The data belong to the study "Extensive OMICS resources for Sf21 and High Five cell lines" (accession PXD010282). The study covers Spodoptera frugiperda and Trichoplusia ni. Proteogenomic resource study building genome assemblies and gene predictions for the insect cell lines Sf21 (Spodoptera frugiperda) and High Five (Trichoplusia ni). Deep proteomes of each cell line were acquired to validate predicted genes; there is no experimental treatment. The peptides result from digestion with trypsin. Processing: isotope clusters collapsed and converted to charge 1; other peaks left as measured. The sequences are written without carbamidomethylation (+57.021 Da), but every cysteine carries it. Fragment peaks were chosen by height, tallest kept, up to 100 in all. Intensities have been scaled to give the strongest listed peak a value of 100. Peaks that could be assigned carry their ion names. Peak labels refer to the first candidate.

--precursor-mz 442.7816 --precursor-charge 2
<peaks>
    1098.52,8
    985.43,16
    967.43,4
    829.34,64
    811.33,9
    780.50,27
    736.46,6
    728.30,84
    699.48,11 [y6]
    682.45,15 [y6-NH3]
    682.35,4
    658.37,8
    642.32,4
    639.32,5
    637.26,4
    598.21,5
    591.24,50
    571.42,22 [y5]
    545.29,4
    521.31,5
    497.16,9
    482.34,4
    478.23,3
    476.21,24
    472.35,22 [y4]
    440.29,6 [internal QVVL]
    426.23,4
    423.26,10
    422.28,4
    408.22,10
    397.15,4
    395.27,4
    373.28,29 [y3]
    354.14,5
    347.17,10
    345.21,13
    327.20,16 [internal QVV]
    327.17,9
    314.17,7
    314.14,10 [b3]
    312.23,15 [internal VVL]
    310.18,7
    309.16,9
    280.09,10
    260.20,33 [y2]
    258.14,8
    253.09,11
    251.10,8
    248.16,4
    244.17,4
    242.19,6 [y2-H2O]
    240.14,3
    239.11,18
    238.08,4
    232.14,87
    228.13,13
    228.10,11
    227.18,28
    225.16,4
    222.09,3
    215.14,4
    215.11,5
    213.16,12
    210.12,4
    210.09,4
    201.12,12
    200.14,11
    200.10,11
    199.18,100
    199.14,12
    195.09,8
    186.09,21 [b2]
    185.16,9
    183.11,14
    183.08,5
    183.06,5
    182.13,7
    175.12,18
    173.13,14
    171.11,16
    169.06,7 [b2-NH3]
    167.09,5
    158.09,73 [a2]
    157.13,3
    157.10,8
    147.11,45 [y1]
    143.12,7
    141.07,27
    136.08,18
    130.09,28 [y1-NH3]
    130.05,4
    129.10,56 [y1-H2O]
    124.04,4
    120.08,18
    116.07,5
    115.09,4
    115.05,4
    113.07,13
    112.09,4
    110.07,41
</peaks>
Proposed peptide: NAQVVLLK (confidence 90%) / NAQVVLIK (confidence 10%)
Leucine and isoleucine cannot be told apart here.
Chemical formula: C40H73N11O11; Calculated monoisotopic mass: 883.5491 Da; Matched intensity: 28%; Bonds covered: 6 of 7; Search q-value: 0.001; Neutral mass: 883.549 Da; Residues whose order the peaks leave open: N1-A2